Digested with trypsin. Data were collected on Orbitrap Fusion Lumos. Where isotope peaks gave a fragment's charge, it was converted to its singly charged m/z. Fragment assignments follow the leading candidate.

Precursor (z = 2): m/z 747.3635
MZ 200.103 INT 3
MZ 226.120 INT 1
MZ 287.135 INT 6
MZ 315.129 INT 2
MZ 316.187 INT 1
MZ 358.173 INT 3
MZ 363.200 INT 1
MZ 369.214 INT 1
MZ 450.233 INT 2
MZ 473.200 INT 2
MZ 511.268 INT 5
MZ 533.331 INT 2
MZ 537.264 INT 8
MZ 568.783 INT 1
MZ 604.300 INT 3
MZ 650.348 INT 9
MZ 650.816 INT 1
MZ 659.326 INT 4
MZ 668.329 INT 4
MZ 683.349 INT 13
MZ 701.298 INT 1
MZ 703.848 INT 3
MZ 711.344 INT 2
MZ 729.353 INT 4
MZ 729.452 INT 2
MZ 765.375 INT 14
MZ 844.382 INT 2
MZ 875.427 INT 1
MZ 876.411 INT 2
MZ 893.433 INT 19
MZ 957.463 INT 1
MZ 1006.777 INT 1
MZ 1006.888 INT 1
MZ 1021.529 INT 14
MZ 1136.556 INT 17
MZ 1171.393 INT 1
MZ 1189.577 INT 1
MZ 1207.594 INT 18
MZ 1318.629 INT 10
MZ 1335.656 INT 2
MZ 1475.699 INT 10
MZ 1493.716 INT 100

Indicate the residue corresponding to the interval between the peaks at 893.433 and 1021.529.
For a gap of 128.096, the match is lysine (K), with residue mass 128.095.

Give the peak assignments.
200.103 int AQ
287.135 b(3)
315.129 int QAD
358.173 b(4)
363.200 y(3)
450.233 y(4)
473.200 b(5)
511.268 y(9) 2+
537.264 y(5)
568.783 y(10) 2+
604.300 y(11) 2+
650.348 y(6)
659.326 y(12)-H2O 2+
668.329 y(12) 2+
703.848 y(13) 2+
711.344 b(7)-H2O
729.353 b(7)
765.375 y(7)
844.382 b(8)
875.427 y(8)-H2O
876.411 y(8)-NH3
893.433 y(8)
957.463 b(9)
1021.529 y(9)
1136.556 y(10)
1189.577 y(11)-H2O
1207.594 y(11)
1318.629 y(12)-NH3
1335.656 y(12)
1493.716 parent

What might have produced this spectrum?
* SAQADKQDISSSTR 0.99

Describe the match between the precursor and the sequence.
m/z calculated: 747.3632. Resulting error: +0.5 ppm.